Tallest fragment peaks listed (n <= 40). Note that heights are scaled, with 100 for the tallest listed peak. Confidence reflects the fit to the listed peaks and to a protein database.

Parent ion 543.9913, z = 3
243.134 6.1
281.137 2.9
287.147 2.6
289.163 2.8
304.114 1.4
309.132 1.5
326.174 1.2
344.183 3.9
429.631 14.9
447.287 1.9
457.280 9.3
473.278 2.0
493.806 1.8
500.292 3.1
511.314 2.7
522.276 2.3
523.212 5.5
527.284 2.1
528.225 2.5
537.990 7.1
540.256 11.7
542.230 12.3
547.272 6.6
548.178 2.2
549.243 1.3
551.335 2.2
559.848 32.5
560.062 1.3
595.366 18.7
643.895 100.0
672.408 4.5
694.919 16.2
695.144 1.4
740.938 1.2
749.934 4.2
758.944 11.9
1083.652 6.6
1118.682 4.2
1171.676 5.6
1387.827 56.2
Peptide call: LETPAPQAPARRLLP
ID confidence: near certain
PTMs: none; Formula: C73H124N22O20; Mass error: +9.7 ppm; Share of listed intensity explained: 67%; Source protein: ProSAAS (ProSAAS, A0A5N4C195); Species: Camelus dromedarius; Observed mass: 1628.952 Da
Peak identities:
243.134 6.1 <b2>
281.137 2.9 <none>
287.147 2.6 <none>
289.163 2.8 <none>
304.114 1.4 <none>
309.132 1.5 <none>
326.174 1.2 <b3-18>
344.183 3.9 <b3>
429.631 14.9 <none>
447.287 1.9 <y8^2>
457.280 9.3 <none>
473.278 2.0 <none>
493.806 1.8 <none>
500.292 3.1 <none>
511.314 2.7 <y9^2>
522.276 2.3 <none>
523.212 5.5 <none>
527.284 2.1 <none>
528.225 2.5 <none>
537.990 7.1 <precursor-18^3>
540.256 11.7 <none>
542.230 12.3 <none>
547.272 6.6 <none>
548.178 2.2 <none>
549.243 1.3 <none>
551.335 2.2 <y10-17^2>
559.848 32.5 <y10^2>
560.062 1.3 <none>
595.366 18.7 <y11^2>
643.895 100.0 <y12^2>
672.408 4.5 <none>
694.919 16.2 <none>
695.144 1.4 <none>
740.938 1.2 <none>
749.934 4.2 <y14-18^2>
758.944 11.9 <y14^2>
1083.652 6.6 <none>
1118.682 4.2 <y10>
1171.676 5.6 <none>
1387.827 56.2 <y13>

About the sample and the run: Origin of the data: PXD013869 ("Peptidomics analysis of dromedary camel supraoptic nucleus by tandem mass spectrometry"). In terms of species, the sample is from Camelus dromedarius. Conditions of this sample: run type: fraction series; material: supraoptic nucleus; setting: summer; extract: aqueous 2,5-dihydroxybenzoic acid extract, C18 HPLC fraction. Data were acquired on peptides that had not been treated with a protease. Mass spectrometer: impact HD.